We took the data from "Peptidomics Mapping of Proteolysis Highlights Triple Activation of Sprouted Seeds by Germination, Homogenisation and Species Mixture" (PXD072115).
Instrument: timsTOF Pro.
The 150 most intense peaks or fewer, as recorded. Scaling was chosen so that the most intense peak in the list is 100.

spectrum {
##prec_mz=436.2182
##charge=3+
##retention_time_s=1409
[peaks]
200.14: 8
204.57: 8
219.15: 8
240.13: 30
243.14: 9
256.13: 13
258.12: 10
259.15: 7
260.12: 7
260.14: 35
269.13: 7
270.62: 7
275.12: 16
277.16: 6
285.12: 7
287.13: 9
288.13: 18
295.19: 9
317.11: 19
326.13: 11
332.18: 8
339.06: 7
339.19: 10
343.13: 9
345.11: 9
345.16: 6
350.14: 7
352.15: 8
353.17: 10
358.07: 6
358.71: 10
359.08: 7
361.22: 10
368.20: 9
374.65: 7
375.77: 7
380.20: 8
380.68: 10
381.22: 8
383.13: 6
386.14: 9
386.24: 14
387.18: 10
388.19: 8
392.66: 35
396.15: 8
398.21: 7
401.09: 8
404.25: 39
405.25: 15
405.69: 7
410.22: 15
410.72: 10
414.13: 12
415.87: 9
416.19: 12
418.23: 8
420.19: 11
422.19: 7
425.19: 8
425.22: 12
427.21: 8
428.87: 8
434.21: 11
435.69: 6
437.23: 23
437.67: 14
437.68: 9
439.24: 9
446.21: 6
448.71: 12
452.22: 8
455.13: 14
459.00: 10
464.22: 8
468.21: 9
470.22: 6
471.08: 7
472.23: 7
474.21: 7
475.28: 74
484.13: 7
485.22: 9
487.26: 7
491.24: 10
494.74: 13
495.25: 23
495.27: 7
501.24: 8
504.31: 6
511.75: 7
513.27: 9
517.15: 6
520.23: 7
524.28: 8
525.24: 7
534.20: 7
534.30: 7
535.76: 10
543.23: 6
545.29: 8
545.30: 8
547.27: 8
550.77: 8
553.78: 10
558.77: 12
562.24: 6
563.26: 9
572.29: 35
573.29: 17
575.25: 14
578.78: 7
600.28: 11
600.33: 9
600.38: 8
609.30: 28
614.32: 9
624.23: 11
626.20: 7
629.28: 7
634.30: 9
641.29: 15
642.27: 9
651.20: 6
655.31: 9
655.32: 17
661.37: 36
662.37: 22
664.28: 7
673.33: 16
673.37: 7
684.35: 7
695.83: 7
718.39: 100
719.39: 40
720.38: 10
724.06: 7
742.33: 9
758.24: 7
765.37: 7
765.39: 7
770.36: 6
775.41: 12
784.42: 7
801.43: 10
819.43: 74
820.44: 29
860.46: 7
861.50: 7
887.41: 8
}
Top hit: AETWTGWAKEK (confidence 99%)
Modifications: none; Monoisotopic mass: 1305.6354 Da; Error: -2.0 ppm; Share of listed intensity explained: 31%; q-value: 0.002; Measured neutral mass: 1305.633 Da
Assigned peaks: 404.25 y3, 475.28 y4, 661.37 y5, 718.39 y6, 819.43 y7, 410.22 y7²⁺, 553.78 y9²⁺, 386.24 y3-H2O, 801.43 y7-H2O, 494.74 y8-NH3²⁺, 609.30 y10-H2O²⁺, 345.16 internal WTG, 416.19 internal TGWA, 446.21 internal TWTG, 405.25 y3 M+1, 410.72 y7²⁺ M+1, 662.37 y5 M+1, 719.39 y6 M+1, 720.38 y6 M+2, 820.44 y7 M+1